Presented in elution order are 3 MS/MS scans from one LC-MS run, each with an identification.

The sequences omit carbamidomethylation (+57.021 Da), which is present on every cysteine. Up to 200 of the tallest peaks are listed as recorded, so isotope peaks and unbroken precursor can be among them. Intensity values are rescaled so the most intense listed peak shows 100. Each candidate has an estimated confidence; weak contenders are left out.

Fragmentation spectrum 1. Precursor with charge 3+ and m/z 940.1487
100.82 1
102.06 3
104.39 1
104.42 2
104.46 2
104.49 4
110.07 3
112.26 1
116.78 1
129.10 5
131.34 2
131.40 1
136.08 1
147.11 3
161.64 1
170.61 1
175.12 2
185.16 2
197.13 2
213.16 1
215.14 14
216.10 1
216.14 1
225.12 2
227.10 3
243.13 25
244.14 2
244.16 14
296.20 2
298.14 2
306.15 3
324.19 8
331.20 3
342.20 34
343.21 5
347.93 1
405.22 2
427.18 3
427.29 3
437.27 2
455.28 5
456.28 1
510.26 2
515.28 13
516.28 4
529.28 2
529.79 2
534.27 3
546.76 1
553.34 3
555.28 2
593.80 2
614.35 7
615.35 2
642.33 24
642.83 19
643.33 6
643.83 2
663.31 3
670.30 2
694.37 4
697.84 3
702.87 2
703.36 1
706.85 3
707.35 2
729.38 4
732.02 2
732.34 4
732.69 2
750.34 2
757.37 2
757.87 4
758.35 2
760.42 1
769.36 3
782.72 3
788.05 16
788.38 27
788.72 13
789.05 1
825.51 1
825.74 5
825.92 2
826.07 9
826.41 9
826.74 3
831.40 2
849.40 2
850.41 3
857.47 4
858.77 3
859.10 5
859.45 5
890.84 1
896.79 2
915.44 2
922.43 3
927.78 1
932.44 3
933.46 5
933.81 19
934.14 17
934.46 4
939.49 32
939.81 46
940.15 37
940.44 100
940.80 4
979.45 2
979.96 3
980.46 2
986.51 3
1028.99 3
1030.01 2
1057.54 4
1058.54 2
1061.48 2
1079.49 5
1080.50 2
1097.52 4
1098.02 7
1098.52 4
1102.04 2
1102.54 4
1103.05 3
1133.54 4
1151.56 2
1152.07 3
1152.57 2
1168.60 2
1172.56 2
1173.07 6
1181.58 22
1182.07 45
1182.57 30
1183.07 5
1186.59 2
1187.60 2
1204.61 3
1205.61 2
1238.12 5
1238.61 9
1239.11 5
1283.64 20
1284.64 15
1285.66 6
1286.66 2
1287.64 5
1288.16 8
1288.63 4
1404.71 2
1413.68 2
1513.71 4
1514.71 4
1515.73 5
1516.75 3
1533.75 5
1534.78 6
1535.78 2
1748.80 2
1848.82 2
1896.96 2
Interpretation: EIVLPAHVEESVTEPEAEKDVPSSPK as its M+2 isotope, 99%
Mods: none; Calculated monoisotopic mass: 2815.4127 Da; Residues the ladder does not order: E1-I2, P5-A6, P22-S23
Matched peaks: 102.06 -> a1+; 110.07 -> imm H; 129.10 -> y1-H2O+; 147.11 -> y1+; 185.16 -> int(IV-CO); 197.13 -> int(VP); 213.16 -> int(IV); 215.14 -> a2+; 216.14 -> a2+ 13C; 225.12 -> b2-H2O+; 227.10 -> int(EP); 243.13 -> b2+; 244.16 -> y2+; 298.14 -> int(PEA); 306.15 -> int(PAH); 324.19 -> b3-H2O+; 331.20 -> y3+; 342.20 -> b3+; 343.21 -> b3+ 13C; 405.22 -> int(PAHV); 427.18 -> int(EPEA); 427.29 -> a4+; 437.27 -> b4-H2O+; 455.28 -> b4+; 456.28 -> b4+ 13C; 515.28 -> y5+; 516.28 -> y5+ 13C; 529.28 -> y10++; 534.27 -> int(PAHVE); 555.28 -> int(PEAEK); 593.80 -> y11++; 614.35 -> y6+; 642.33 -> y12++; 642.83 -> y12++ 13C; 643.33 -> y12++ 13C2; 643.83 -> y12++ 13C3; 663.31 -> int(PAHVEE); 670.30 -> int(PEAEKD); 697.84 -> y13-H2O++; 702.87 -> b13++; 706.85 -> y13++; 707.35 -> y13++ 13C; 729.38 -> y7+; 757.37 -> y14++; 757.87 -> y14++ 13C; 760.42 -> b7+; 825.74 -> y23+++; 826.07 -> y23+++ 13C; 826.41 -> y23+++ 13C2; 850.41 -> y16++; 857.47 -> y8+; 858.77 -> y24+++; 933.46 -> precursor-H2O+++; 933.81 -> precursor-NH3+++; 934.14 -> precursor-NH3+++ 13C; 979.45 -> y18++; 979.96 -> y18++ 13C; 980.46 -> y18++ 13C2; 986.51 -> y9+; 1028.99 -> y19++; 1057.54 -> y10+; 1058.54 -> y10+ 13C; 1097.52 -> y20++; 1098.02 -> y20++ 13C; 1098.52 -> y20++ 13C2; 1102.04 -> b20++; 1102.54 -> b20++ 13C; 1103.05 -> b20++ 13C2; 1151.56 -> b21++; 1168.60 -> y11-H2O+; 1172.56 -> y22-H2O++; 1173.07 -> y22-NH3++; 1181.58 -> y22++; 1182.07 -> y22++ 13C; 1182.57 -> y22++ 13C2; 1183.07 -> y22++ 13C3; 1186.59 -> y11+; 1187.60 -> y11+ 13C; 1204.61 -> b11+; 1205.61 -> b11+ 13C; 1238.12 -> y23++; 1238.61 -> y23++ 13C; 1239.11 -> y23++ 13C2; 1283.64 -> y12+; 1284.64 -> y12+ 13C; 1287.64 -> y24++; 1404.71 -> b13+; 1533.75 -> b14+

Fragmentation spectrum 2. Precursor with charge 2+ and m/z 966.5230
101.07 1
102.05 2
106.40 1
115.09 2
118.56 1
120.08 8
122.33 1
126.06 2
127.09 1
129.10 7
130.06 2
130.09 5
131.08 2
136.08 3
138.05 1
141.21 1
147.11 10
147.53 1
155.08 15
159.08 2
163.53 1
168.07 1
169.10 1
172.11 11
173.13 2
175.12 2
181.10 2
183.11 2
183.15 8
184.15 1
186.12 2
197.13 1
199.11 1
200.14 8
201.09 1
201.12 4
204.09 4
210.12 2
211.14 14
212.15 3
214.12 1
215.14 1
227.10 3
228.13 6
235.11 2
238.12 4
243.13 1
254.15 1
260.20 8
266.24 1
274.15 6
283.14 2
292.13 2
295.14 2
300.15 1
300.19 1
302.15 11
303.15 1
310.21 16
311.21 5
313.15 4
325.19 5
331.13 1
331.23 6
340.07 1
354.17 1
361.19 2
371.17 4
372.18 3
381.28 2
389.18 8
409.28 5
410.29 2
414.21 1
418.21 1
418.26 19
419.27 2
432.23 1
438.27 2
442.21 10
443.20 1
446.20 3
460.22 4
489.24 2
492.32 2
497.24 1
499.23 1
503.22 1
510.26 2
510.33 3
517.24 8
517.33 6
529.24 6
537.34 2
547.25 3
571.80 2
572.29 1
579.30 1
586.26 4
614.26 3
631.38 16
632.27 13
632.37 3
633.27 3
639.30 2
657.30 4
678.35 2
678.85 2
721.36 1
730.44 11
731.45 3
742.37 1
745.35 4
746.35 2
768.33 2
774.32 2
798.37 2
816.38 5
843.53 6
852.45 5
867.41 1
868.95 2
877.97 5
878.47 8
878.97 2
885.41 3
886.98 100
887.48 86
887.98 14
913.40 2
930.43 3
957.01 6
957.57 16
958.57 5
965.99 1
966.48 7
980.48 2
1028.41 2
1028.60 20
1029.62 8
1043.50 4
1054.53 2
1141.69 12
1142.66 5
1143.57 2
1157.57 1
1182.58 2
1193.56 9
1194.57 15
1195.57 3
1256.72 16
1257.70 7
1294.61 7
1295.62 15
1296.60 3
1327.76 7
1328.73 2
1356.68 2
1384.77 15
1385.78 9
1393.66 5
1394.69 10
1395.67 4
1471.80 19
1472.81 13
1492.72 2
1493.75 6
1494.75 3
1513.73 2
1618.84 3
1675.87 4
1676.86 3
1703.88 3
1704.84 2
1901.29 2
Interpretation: GTPGFSGADLANLVNVSALK as its M+1 isotope, 90%
Mods: none; Calculated monoisotopic mass: 1930.0160 Da; Species: Marchantia polymorpha; Residues the ladder does not order: G1-T2, P3-G4
Matched peaks: 120.08 -> imm F; 127.09 -> int(PG-CO); 129.10 -> y1-H2O+; 130.09 -> y1-NH3+; 131.08 -> a2+; 147.11 -> y1+; 155.08 -> int(PG); 159.08 -> b2+; 181.10 -> int(TP-H2O); 186.12 -> int(VN-CO); 199.11 -> int(TP); 214.12 -> int(VN); 228.13 -> a3+; 235.11 -> int(FS); 238.12 -> b3-H2O+; 260.20 -> y2+; 292.13 -> int(GFS); 295.14 -> b4-H2O+; 300.15 -> int(ADL); 302.15 -> int(PGF); 303.15 -> int(PGF) 13C; 313.15 -> b4+; 331.23 -> y3+; 389.18 -> int(PGFS); 418.26 -> y4+; 419.27 -> y4+ 13C; 432.23 -> a5+; 442.21 -> b5-H2O+; 446.20 -> int(PGFSG); 460.22 -> b5+; 517.24 -> int(PGFSGA); 517.33 -> y5+; 529.24 -> b6-H2O+; 547.25 -> b6+; 586.26 -> b7-H2O+; 631.38 -> y6+; 657.30 -> b8-H2O+; 730.44 -> y7+; 731.45 -> y7+ 13C; 843.53 -> y8+; 877.97 -> y18-H2O++; 878.47 -> y18-NH3++; 885.41 -> b10-H2O+; 886.98 -> y18++; 887.48 -> y18++ 13C; 887.98 -> y18++ 13C2; 957.01 -> precursor-H2O++; 957.57 -> y9+; 958.57 -> y9+ 13C; 1028.60 -> y10+; 1029.62 -> y10+ 13C; 1141.69 -> y11+; 1256.72 -> y12+; 1327.76 -> y13+; 1384.77 -> y14+; 1385.78 -> y14+ 13C; 1471.80 -> y15+; 1472.81 -> y15+ 13C

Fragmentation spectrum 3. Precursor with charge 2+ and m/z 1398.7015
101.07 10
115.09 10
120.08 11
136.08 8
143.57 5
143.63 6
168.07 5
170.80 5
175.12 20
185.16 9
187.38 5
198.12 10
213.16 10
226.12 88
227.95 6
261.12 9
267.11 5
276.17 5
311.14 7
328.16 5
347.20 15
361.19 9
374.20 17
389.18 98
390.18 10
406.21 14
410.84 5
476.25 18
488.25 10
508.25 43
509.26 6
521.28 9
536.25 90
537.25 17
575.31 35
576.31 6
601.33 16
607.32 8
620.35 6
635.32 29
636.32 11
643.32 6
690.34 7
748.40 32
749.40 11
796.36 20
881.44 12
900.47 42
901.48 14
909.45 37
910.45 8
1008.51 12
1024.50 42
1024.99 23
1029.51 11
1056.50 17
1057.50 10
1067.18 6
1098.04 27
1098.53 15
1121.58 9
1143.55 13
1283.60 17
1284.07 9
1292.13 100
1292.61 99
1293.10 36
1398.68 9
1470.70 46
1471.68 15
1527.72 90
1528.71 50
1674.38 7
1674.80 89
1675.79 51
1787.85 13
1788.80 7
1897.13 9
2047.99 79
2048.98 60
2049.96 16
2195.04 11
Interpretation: VIPQYFPYIFGPTENEPLDVEATR as its M+1 isotope, 99%
Mods: none; Calculated monoisotopic mass: 2794.3854 Da; Species: Marchantia polymorpha; Residues the ladder does not order: V1-I2, P3-Y5, P7-Y8, P12-E14, P17-L18
Matched peaks: 101.07 -> imm Q; 120.08 -> imm F; 136.08 -> imm Y; 175.12 -> y1+; 185.16 -> a2+; 198.12 -> int(PQ-CO); 213.16 -> b2+; 226.12 -> int(PQ); 261.12 -> int(PY); 276.17 -> y2+; 311.14 -> int(YF); 347.20 -> y3+; 374.20 -> int(PYI); 389.18 -> int(PQY); 390.18 -> int(PQY) 13C; 476.25 -> y4+; 521.28 -> int(FPYI); 536.25 -> int(PQYF); 537.25 -> int(PQYF) 13C; 575.31 -> y5+; 576.31 -> y5+ 13C; 601.33 -> b5+; 690.34 -> y6+; 748.40 -> b6+; 749.40 -> b6+ 13C; 796.36 -> int(PQYFPY); 900.47 -> y8+; 1008.51 -> b8+; 1024.50 -> y18++; 1024.99 -> y18++ 13C; 1029.51 -> y9+; 1098.04 -> y19++; 1121.58 -> b9+; 1143.55 -> y10+; 1283.60 -> y22-NH3++; 1292.13 -> y22++; 1470.70 -> y13+; 1527.72 -> y14+; 1674.80 -> y15+; 1675.79 -> y15+ 13C; 1787.85 -> y16+; 2047.99 -> y18+; 2195.04 -> y19+

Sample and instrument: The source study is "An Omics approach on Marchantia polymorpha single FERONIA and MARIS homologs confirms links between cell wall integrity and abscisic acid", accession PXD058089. The origin of the sample is Marchantia polymorpha. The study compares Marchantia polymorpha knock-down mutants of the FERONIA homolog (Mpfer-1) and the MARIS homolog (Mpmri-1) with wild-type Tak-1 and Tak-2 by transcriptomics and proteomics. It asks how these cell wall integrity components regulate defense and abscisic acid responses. The sample: run type: fraction series; material: thallus with rhizoids; pooled conditions: Tak-1, Tak-2, Mpfer-1, Mpmri-1; extract: strong cation exchange fractionation; fraction: SCX fraction 7. enzyme=trypsin. MS/MS on Q Exactive Plus, fragmentation by HCD.